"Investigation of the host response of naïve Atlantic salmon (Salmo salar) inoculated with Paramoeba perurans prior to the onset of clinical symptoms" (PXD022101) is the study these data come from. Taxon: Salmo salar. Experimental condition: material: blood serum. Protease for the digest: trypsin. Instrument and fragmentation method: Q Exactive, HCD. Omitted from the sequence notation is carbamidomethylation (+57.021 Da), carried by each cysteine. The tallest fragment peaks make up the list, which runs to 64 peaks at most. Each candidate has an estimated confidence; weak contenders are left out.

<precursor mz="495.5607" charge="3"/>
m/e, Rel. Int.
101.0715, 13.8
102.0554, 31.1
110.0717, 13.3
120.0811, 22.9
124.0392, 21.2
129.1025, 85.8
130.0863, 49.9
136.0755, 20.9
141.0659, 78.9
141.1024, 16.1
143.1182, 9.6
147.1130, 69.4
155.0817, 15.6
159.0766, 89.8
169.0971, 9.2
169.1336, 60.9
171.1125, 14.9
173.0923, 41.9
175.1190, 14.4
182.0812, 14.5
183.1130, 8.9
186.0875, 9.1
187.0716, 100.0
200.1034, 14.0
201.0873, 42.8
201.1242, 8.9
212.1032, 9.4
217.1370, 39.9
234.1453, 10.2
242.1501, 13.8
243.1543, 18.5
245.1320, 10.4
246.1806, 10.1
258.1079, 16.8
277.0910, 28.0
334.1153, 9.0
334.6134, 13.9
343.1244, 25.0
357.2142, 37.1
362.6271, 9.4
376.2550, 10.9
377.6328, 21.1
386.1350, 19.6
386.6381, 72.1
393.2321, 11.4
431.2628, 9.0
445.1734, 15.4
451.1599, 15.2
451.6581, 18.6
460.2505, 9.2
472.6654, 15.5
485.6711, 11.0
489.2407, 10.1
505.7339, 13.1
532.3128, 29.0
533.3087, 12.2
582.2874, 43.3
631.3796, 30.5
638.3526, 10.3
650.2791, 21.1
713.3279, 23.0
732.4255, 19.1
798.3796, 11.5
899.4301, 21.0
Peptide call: GEAEAQTCFDTKK
Conf.: 99%
Next best: none close
Elemental formula: C61H97N17O24S | Calculated mass: 1483.6613 Da | Precursor mass error: -0.7 ppm | Intensity explained: 34% | Bonds covered: 7 of 12 | Observed mass: 1483.660 Da | Residues whose order the peaks leave open: G1-E2, E4-Q6, F9-D10, T11-K12
Fragment assignments: immonium Q at 101.0715, immonium E at 102.0554, immonium F at 120.0811, y1-H2O at 129.1025, y1-NH3 at 130.0863, y1 at 147.1130, a2 at 159.0766, b2 at 187.0716, b3 at 258.1079, y3 at 376.2550, y8-NH3++ at 505.7339, y5 at 638.3526, y6 at 798.3796, y7 at 899.4301